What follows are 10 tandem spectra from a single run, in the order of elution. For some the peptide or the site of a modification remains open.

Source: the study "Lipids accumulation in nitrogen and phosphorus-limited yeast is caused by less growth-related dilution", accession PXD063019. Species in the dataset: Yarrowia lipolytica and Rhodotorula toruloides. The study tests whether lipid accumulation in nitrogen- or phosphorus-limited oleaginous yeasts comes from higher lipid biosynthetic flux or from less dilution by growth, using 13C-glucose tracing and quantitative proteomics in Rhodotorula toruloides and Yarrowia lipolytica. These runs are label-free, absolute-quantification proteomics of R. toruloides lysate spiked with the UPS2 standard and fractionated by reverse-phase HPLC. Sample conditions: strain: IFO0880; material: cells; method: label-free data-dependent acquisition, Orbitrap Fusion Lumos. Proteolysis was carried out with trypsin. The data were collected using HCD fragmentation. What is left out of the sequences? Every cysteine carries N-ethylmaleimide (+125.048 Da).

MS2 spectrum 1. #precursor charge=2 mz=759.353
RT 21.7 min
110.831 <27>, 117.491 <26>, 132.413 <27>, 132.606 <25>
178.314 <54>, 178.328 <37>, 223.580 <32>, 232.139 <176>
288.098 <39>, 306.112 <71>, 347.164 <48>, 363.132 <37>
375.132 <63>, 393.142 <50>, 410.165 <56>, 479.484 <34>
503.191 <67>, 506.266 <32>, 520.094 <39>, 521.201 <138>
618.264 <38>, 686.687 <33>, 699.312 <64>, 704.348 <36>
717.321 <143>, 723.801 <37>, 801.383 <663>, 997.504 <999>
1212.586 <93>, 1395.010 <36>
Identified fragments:
m/z 997.504: y_10
m/z 801.383: y_8
m/z 232.139: y_2
m/z 717.321: b_7
m/z 521.201: b_5
m/z 1212.586: y_12
m/z 306.112: b_3
m/z 503.191: b_5-H2O
m/z 699.312: b_7-H2O
m/z 375.132: b_4-H2O
m/z 393.142: b_4
m/z 347.164: y_3
m/z 288.098: b_3-H2O
m/z 618.264: b_6
m/z 363.132: M(ox)SQ internal
Top hit: ASM(ox)SQPVPGTQAN(deam)GR (99%)

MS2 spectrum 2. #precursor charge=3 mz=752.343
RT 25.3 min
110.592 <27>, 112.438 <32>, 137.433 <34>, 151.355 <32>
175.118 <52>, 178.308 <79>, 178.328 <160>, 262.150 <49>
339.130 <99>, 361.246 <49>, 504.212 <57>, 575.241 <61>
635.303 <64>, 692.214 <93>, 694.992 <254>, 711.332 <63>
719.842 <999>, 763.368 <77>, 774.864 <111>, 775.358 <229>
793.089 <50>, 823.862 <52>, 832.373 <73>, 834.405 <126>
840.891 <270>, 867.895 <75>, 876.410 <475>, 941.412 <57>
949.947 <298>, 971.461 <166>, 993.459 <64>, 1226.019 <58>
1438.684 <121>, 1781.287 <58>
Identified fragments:
m/z 719.842: y_13²⁺
m/z 876.410: y_16²⁺
m/z 949.947: y_17²⁺
m/z 840.891: y_15²⁺
m/z 694.992: y_19³⁺
m/z 775.358: y_14-NH3²⁺
m/z 971.461: y_9
m/z 834.405: y_8
m/z 1438.684: y_13
m/z 774.864: y_14-H2O²⁺
m/z 339.130: b_4-H2O
m/z 763.368: y_7
m/z 867.895: y_16-NH3²⁺
m/z 832.373: y_15-NH3²⁺
m/z 993.459: y_18²⁺
m/z 635.303: y_6
m/z 711.332: y_13-NH3²⁺
m/z 575.241: b_6
m/z 504.212: b_5
m/z 175.118: y_1
m/z 262.150: y_2
Top hit: N(deam)GPSFANQPNQQHAQSSQASR (90%)

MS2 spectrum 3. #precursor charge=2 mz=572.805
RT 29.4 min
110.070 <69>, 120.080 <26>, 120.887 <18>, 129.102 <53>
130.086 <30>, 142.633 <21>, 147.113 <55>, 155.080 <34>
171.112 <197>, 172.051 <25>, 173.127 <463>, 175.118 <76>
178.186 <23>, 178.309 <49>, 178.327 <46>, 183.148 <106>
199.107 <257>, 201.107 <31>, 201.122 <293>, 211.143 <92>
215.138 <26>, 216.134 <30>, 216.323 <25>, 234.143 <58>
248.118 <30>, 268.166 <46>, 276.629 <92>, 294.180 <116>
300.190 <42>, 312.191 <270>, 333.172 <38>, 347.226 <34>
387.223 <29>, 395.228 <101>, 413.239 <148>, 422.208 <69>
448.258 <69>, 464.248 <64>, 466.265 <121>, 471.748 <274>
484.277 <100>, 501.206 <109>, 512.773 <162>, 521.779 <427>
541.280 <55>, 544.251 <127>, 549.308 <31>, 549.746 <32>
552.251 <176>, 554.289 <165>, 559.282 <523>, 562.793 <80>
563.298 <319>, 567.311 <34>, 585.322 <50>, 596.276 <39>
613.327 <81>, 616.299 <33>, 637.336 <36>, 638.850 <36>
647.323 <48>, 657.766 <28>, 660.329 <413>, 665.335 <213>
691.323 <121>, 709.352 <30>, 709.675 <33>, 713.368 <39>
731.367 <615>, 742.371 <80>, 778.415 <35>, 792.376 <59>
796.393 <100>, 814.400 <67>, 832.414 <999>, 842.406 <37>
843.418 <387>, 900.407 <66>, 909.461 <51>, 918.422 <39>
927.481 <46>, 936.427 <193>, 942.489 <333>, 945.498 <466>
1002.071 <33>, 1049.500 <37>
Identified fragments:
m/z 832.414: y_8
m/z 731.367: y_7
m/z 559.282: y_5
m/z 945.498: y_9
m/z 521.779: y_10²⁺
m/z 660.329: y_6
m/z 563.298: precursor-H2O²⁺
m/z 312.191: b_3
m/z 199.107: b_2
m/z 171.112: a_2
m/z 512.773: y_10-H2O²⁺
m/z 413.239: b_4
m/z 466.265: b_5-H2O
m/z 294.180: b_3-H2O
m/z 183.148: PL-CO internal
m/z 395.228: b_4-H2O
m/z 484.277: b_5
m/z 211.143: PL internal
m/z 175.118: y_1
m/z 814.400: y_8-H2O
m/z 464.248: y_9-H2O²⁺
m/z 585.322: b_6
m/z 927.481: y_9-H2O
m/z 567.311: b_6-H2O
m/z 387.223: LTAT internal
m/z 215.138: LT internal
Top hit: TPLTATPSAER at M+1 (99%)

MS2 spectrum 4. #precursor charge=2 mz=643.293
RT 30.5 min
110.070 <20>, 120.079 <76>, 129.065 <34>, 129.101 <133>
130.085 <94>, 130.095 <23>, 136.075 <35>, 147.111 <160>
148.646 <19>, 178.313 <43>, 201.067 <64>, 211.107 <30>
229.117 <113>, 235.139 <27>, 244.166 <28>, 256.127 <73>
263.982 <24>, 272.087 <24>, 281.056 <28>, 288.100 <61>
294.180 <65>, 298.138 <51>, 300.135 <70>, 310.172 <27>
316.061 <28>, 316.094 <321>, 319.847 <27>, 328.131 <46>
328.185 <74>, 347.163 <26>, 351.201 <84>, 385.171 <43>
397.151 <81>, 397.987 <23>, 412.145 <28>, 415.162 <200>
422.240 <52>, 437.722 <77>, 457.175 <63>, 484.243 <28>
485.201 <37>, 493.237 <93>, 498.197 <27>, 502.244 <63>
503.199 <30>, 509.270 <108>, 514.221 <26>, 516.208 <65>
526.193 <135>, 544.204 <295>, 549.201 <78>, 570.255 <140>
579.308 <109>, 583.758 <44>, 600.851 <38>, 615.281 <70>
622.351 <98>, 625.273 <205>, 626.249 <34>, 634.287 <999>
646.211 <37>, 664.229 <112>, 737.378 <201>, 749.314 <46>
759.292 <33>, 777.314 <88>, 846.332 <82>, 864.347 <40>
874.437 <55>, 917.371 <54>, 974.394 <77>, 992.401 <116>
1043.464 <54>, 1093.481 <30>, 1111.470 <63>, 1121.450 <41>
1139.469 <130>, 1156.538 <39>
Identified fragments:
m/z 634.287: precursor-H2O²⁺
m/z 737.378: y_7
m/z 147.111: y_1
m/z 570.255: y_10-NH3²⁺
m/z 129.101: y_1-H2O
m/z 1139.469: b_10
m/z 992.401: b_9
m/z 229.117: DL internal
m/z 664.229: b_5
m/z 509.270: y_5
m/z 622.351: y_6
m/z 130.085: y_1-NH3
m/z 493.237: y_9-H2O²⁺
m/z 777.314: b_6
m/z 351.201: y_3
m/z 846.332: b_7-H2O
m/z 549.201: b_4
m/z 974.394: b_9-H2O
m/z 437.722: y_8²⁺
m/z 120.079: F immonium
m/z 294.180: y_2
m/z 1111.470: a_10
m/z 502.244: y_9²⁺
m/z 874.437: y_8
m/z 917.371: b_8-H2O
m/z 422.240: y_4
m/z 749.314: a_6
m/z 1121.450: b_10-H2O
m/z 864.347: b_7
m/z 1156.538: y_10
m/z 646.211: b_5-H2O
m/z 129.065: AG internal
m/z 759.292: b_6-H2O
m/z 412.145: b_3
m/z 110.070: H immonium
Top hit: EH(ox)EHDLSAGFK (90%)

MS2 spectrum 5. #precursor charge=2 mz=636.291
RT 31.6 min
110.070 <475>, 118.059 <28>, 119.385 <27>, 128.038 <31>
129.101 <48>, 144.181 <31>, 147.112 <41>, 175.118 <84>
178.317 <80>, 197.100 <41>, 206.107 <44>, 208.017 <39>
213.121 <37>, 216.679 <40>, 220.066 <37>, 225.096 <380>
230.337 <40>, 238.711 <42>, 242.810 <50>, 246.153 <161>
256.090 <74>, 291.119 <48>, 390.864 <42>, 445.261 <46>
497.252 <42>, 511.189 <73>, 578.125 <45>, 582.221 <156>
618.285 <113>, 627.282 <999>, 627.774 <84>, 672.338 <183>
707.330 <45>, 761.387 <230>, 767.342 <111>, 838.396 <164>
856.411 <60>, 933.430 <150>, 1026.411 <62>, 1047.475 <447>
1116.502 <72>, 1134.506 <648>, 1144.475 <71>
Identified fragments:
m/z 627.282: precursor-H2O²⁺
m/z 1134.506: y_10
m/z 110.070: H immonium
m/z 1047.475: y_9
m/z 225.096: b_2
m/z 761.387: y_6
m/z 672.338: y_5-H2O
m/z 246.153: y_2
m/z 582.221: b_6
m/z 933.430: y_8
m/z 175.118: y_1
m/z 627.774: precursor-NH3²⁺
m/z 511.189: b_5
m/z 1116.502: y_10-H2O
m/z 1026.411: b_9
m/z 197.100: a_2
Top hit: HSNGDAW(ox)LEAR (70%); or other (30%)

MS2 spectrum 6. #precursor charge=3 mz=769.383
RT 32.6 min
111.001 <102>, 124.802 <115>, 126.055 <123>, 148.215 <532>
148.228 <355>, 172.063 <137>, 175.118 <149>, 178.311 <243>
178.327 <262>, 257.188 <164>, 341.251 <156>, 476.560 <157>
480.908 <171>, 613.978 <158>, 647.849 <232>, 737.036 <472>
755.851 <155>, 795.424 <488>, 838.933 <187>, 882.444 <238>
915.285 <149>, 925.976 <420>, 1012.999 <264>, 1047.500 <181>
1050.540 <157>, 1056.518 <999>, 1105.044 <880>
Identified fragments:
m/z 1056.518: y_21²⁺
m/z 1105.044: y_22²⁺
m/z 795.424: y_15²⁺
m/z 925.976: y_18²⁺
m/z 1012.999: y_20²⁺
m/z 882.444: y_17²⁺
m/z 838.933: y_16²⁺
m/z 1047.500: y_21-H2O²⁺
m/z 755.851: b_16²⁺
m/z 175.118: y_1
Top hit: PPSSSSSSPPSRPTSAPAPINER (90%)
Termini: one end was not made by the enzyme

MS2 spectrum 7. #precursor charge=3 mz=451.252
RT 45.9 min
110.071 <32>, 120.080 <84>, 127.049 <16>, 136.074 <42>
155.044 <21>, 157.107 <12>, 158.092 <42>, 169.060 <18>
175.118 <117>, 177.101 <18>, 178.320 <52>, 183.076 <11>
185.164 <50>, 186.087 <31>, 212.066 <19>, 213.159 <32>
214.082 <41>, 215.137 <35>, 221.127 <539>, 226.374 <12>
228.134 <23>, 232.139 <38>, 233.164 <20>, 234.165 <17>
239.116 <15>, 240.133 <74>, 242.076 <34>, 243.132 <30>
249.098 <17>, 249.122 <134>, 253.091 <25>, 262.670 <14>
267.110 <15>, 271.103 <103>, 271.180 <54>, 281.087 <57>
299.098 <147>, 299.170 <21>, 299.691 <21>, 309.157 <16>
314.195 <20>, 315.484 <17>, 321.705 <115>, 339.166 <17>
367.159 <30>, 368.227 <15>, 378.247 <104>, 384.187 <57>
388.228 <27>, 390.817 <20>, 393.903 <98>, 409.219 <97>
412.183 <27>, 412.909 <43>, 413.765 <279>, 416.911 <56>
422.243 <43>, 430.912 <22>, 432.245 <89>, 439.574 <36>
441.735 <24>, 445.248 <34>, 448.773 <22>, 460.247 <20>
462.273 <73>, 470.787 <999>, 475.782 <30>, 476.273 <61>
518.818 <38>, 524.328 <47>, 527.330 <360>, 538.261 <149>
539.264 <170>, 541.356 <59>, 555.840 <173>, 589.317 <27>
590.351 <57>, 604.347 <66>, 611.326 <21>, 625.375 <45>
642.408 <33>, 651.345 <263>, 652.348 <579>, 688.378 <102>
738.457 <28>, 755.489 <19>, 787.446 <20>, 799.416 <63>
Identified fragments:
m/z 470.787: y_8²⁺
m/z 527.330: y_9²⁺
m/z 413.765: y_7²⁺
m/z 555.840: y_10²⁺
m/z 299.098: b_4
m/z 175.118: y_1
m/z 321.705: y_5²⁺
m/z 378.247: y_6²⁺
m/z 271.103: a_4
m/z 393.903: y_11³⁺
m/z 432.245: y_12³⁺
m/z 240.133: S(-h2o)GL internal
m/z 462.273: y_8-NH3²⁺
m/z 541.356: y_4
m/z 590.351: y_11²⁺
m/z 384.187: a_5
m/z 281.087: b_4-H2O
m/z 271.180: y_4²⁺
m/z 524.328: y_4-NH3
m/z 625.375: y_5-NH3
m/z 158.092: y_1-NH3
m/z 214.082: a_3
m/z 518.818: y_9-NH3²⁺
m/z 215.137: IT internal
m/z 445.248: precursor-H2O³⁺
m/z 242.076: b_3
m/z 642.408: y_5
m/z 186.087: NA internal
m/z 738.457: y_6-NH3
m/z 589.317: b_12²⁺
m/z 412.183: b_5
m/z 228.134: LN internal
m/z 299.170: LNA internal
m/z 155.044: b_2-H2O
m/z 314.195: y_2-NH3
m/z 755.489: y_6
m/z 127.049: S(-h2o)G internal
m/z 262.670: y_4-NH3²⁺
m/z 157.107: y_1-H2O
Top hit: GDS(-h2o)GLNAITPLRR (70%); or GD(-h2o)SGLNAITPLRR (15%)
Localization is not certain.

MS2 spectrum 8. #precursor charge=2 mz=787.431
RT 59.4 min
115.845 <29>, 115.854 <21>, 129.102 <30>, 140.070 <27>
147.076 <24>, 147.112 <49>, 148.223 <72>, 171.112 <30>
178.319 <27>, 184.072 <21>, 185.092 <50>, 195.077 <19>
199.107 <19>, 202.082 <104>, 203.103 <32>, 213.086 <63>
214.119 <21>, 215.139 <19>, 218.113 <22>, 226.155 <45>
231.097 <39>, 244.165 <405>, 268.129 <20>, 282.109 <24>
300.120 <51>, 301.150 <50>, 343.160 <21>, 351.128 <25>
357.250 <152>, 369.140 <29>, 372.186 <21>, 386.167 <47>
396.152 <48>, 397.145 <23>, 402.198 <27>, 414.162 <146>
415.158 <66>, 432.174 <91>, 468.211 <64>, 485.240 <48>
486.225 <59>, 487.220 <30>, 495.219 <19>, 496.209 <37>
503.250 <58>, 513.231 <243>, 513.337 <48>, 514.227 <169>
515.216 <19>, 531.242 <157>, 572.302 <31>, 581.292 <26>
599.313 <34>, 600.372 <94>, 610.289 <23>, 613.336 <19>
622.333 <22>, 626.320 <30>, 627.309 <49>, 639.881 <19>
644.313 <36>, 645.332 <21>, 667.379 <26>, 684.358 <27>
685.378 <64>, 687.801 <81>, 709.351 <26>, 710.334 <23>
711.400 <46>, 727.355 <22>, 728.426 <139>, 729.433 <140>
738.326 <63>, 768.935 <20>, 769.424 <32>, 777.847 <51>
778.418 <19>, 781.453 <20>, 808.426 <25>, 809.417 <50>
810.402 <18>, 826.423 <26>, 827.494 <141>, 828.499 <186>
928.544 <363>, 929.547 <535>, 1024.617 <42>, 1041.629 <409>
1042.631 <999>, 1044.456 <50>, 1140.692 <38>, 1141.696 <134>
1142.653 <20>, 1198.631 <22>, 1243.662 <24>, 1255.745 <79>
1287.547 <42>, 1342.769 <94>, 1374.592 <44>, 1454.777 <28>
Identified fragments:
m/z 1042.631: y_10 M+1
m/z 929.547: y_9 M+1
m/z 1041.629: y_10
m/z 244.165: y_2
m/z 928.544: y_9
m/z 513.231: b_5-H2O
m/z 828.499: y_8 M+1
m/z 531.242: b_5
m/z 357.250: y_3
m/z 414.162: b_4-H2O
m/z 827.494: y_8
m/z 729.433: y_7 M+1
m/z 728.426: y_7
m/z 1141.696: y_11 M+1
m/z 600.372: y_6
m/z 432.174: b_4
m/z 213.086: b_2-H2O
m/z 300.120: b_3-H2O
m/z 301.150: SNV internal
m/z 147.112: y_1
m/z 513.337: y_5
m/z 711.400: y_7-NH3
m/z 226.155: y_2-H2O
m/z 1024.617: y_10-NH3
m/z 231.097: b_2
m/z 1140.692: y_11
m/z 644.313: b_6
m/z 203.103: a_2
m/z 129.102: y_1-H2O
m/z 626.320: b_6-H2O
m/z 402.198: TSNV internal
m/z 826.423: b_8-H2O
m/z 727.355: b_7-H2O
m/z 372.186: VQSG internal
Top hit: ETSNVLTVQSGVLPK at M+2 (90%)

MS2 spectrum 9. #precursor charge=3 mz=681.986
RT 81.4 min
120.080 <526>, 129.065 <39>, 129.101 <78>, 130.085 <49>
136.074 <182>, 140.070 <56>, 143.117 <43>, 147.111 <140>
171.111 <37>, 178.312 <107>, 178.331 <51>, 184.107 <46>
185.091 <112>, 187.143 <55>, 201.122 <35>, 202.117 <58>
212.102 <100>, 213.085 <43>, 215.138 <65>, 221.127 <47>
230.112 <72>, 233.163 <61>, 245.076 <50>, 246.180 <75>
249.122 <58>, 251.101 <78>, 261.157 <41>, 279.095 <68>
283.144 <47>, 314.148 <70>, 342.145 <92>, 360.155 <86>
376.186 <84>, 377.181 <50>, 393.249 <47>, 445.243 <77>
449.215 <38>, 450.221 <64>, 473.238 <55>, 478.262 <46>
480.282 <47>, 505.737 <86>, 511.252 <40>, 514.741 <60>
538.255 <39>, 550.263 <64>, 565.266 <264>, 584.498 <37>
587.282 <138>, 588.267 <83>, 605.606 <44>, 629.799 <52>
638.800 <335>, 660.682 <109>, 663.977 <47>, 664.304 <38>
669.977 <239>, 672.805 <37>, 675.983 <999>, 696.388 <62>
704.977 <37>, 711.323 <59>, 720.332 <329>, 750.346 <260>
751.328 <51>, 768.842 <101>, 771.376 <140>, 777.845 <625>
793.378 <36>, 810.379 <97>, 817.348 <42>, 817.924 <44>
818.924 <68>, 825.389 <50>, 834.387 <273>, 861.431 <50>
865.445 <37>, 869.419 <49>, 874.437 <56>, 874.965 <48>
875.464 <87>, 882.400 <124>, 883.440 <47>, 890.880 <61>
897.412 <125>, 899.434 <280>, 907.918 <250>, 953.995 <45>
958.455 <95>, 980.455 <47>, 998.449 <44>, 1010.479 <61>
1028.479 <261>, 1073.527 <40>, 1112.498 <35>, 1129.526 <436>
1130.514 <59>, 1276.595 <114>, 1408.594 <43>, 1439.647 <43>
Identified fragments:
m/z 675.983: precursor-H2O³⁺
m/z 777.845: y_13²⁺
m/z 120.080: F immonium
m/z 1129.526: y_10
m/z 638.800: y_11²⁺
m/z 720.332: y_12²⁺
m/z 899.434: y_8
m/z 834.387: y_14²⁺
m/z 565.266: y_10²⁺
m/z 1028.479: y_9
m/z 750.346: b_6-H2O
m/z 907.918: y_15²⁺
m/z 136.074: Y immonium
m/z 147.111: y_1
m/z 771.376: y_7
m/z 587.282: b_5-H2O
m/z 897.412: b_7-H2O
m/z 1276.595: y_11
m/z 768.842: y_13-H2O²⁺
m/z 212.102: b_2-H2O
m/z 505.737: y_9-H2O²⁺
m/z 360.155: b_3-NH3
m/z 376.186: FLD internal
m/z 588.267: b_5-NH3
m/z 129.101: y_1-H2O
m/z 251.101: DY-CO internal
m/z 246.180: y_2
m/z 230.112: b_2
m/z 279.095: DY internal
m/z 450.221: y_8²⁺
m/z 890.880: b_15-H2O²⁺
m/z 233.163: FL-CO internal
m/z 514.741: y_9²⁺
m/z 711.323: y_12-H2O²⁺
m/z 202.117: a_2
m/z 249.122: TF internal
m/z 473.238: b_4-NH3
m/z 629.799: y_11-H2O²⁺
m/z 751.328: b_6-NH3
m/z 377.181: b_3
m/z 825.389: y_14-H2O²⁺
m/z 130.085: y_1-NH3
m/z 393.249: y_3
m/z 221.127: TF-CO internal
m/z 480.282: y_4
m/z 213.085: b_2-NH3
m/z 1439.647: y_12
m/z 817.348: b_14-H2O²⁺
m/z 261.157: FL internal
m/z 1112.498: y_10-NH3
Top hit: QTFLDYFTEQN(-nh3)GHSFVK (65%); or QTFLDYFTEQ(-nh3)NGHSFVK (5%); or other (30%)
Localization is not certain.

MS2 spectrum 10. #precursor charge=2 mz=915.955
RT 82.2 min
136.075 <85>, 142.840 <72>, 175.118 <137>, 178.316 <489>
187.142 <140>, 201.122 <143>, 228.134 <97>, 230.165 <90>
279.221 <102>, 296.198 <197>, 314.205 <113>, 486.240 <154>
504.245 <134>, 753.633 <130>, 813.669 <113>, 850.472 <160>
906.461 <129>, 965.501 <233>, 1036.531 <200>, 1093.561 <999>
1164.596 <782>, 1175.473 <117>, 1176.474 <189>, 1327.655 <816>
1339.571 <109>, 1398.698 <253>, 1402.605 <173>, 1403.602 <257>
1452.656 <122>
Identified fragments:
m/z 1093.561: y_10
m/z 1327.655: y_12
m/z 1164.596: y_11
m/z 1398.698: y_13
m/z 965.501: y_8
m/z 1036.531: y_9
m/z 296.198: SLL-H2O internal
m/z 850.472: y_7
m/z 486.240: b_5-H2O
m/z 201.122: LS internal
m/z 187.142: a_2
m/z 175.118: y_1
m/z 504.245: b_5
m/z 314.205: SLL internal
m/z 136.075: Y immonium
Top hit: TLSMAYAGADFTNSLLR (99%)
Termini: one end was not made by the enzyme